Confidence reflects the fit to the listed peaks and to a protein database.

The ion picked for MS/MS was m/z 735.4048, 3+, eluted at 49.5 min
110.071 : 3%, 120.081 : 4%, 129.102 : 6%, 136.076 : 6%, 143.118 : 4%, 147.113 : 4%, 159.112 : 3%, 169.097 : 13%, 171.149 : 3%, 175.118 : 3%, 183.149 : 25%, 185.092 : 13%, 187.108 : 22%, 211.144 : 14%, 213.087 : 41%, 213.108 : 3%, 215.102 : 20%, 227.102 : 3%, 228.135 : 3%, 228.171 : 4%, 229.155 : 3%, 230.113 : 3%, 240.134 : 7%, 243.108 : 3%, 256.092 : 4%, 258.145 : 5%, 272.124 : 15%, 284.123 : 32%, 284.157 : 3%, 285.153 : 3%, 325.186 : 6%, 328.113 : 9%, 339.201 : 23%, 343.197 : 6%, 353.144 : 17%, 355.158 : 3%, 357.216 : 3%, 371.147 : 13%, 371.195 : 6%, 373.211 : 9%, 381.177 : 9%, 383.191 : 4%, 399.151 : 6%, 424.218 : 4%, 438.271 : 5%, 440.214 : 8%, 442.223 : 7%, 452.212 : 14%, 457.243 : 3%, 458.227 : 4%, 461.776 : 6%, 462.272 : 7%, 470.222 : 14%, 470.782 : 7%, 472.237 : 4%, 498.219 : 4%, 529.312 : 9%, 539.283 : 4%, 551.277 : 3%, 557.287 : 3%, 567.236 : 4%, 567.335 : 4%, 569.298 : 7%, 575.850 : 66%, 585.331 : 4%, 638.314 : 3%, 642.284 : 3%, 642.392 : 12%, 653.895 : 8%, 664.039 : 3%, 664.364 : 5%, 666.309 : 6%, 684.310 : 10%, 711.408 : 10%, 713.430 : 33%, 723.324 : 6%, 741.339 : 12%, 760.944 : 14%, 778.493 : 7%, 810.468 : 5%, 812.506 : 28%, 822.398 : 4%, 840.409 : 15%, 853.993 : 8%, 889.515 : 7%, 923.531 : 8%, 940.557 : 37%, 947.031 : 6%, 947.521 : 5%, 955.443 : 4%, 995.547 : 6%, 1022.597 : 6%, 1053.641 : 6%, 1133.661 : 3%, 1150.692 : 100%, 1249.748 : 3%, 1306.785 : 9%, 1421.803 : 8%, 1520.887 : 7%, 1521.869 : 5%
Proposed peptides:
1. VDPDASVVDGVPIQVALRPEK (very strong)
Modified residues: none | Elemental formula: C97H162N26O32 | Monoisotopic mass: 2203.1848 Da | Precursor mass error: +3.5 ppm | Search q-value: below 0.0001 | Precursor neutral mass: 2203.193 Da
Ions assigned:
  147.11 y1
  373.21 y3
  187.11 y3²⁺
  529.31 y4
  642.39 y5
  713.43 y6
  357.22 y6²⁺
  812.51 y7
  940.56 y8
  470.78 y8²⁺
  1053.64 y9
  1150.69 y10
  575.85 y10²⁺
  1306.79 y12
  653.90 y12²⁺
  1421.80 y13
  711.41 y13²⁺
  1520.89 y14
  760.94 y14²⁺
  853.99 y16²⁺
  889.52 y17²⁺
  947.03 y18²⁺
  995.55 y19²⁺
  664.04 y19³⁺
  215.10 b2
  498.22 b5
  955.44 b10
  129.10 y1-H2O
  258.15 y2-H2O
  923.53 y8-NH3
  461.78 y8-H2O²⁺
  462.27 y8-NH3²⁺
  1133.66 y10-NH3
  567.34 y10-NH3²⁺
  567.24 b6-H2O
  666.31 b7-H2O
  284.16 a3
  470.22 a5
  183.15 internal PI-CO
  185.09 internal DP-CO
  211.14 internal PI
  213.09 internal DP
  227.10 internal PE
  228.14 internal QV
  272.12 internal VDG
  284.12 internal PDA
  328.11 internal DPD
  339.20 internal PIQ
  371.20 internal VVDG
  399.15 internal DPDA
  438.27 internal VPIQ

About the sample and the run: The proteins were cleaved with trypsin. Fragment spectra were generated by HCD and measured on Q Exactive.